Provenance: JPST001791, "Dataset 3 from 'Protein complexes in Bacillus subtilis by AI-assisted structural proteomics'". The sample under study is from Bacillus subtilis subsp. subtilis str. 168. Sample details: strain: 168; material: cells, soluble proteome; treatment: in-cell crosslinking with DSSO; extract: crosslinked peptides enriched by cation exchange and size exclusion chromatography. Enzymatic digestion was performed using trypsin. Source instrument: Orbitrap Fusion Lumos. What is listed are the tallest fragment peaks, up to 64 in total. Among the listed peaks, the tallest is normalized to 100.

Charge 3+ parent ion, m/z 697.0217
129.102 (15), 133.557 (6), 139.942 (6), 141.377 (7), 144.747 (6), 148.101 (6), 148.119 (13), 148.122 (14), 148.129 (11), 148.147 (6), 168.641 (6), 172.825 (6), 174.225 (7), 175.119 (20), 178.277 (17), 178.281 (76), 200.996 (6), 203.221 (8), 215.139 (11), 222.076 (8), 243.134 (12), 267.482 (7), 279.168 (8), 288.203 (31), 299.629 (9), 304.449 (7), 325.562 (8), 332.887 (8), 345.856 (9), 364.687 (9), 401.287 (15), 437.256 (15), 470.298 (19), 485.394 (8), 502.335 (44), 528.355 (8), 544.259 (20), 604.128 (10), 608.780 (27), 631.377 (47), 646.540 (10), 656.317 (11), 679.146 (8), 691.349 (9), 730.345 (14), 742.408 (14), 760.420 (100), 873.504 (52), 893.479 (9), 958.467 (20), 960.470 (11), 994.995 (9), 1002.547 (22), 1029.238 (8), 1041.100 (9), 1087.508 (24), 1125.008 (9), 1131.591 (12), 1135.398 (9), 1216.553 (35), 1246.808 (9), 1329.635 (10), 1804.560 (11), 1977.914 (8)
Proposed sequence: KVLEMDGANEELEETILR (prob. 99%)
Modified residues: none; Formula: C88H149N23O33S; Calculated monoisotopic mass: 2088.0409 Da; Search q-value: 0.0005; Observed mass: 2088.043 Da
Ion assignments: 175.119 y1, 288.203 y2, 401.287 y3, 502.335 y4, 631.377 y5, 760.420 y6, 873.504 y7, 437.256 y7++, 1002.547 y8, 1131.591 y9, 470.298 b4, 958.467 b9, 1087.508 b10, 544.259 b10++, 1216.553 b11, 608.780 b11++, 1329.635 b12, 742.408 y6-H2O, 656.317 b12-H2O++, 691.349 p-NH3+++, 215.139 internal TI, 243.134 internal LE